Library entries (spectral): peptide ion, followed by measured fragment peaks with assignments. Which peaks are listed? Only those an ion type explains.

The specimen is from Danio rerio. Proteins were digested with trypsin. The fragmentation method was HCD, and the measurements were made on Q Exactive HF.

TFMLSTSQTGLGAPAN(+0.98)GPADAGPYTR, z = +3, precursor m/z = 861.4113
120.08 8 imm(F) / 136.08 10 imm(Y) / 141.10 14 int. AP-CO / 169.10 18 int. AP / 175.12 7 y1 / 221.13 27 a2 /
242.15 4 int. LGA / 249.12 34 b2 / 276.17 4 y2 / 284.13 16 int. PAN(+0.98) / 341.15 15 int. PAN(+0.98)G / 380.16 17 b3 /
474.23 26 y9^2 / 536.28 8 y4 / 580.28 6 b5 / 593.30 25 y5 / 635.30 16 y13-H2O^2 / 644.30 100 y13^2 /
664.34 41 y6 / 679.82 6 y14^2 / 779.37 28 y7 / 850.40 8 y8 / 947.46 37 y9 / 1004.48 53 y10 /
1036.47 4 b10-H2O / 1119.51 43 y11 / 1190.55 15 y12 / 1269.59 9 y13-H2O / 1287.60 75 y13 / 1415.65 9 y15
Match probability: 99%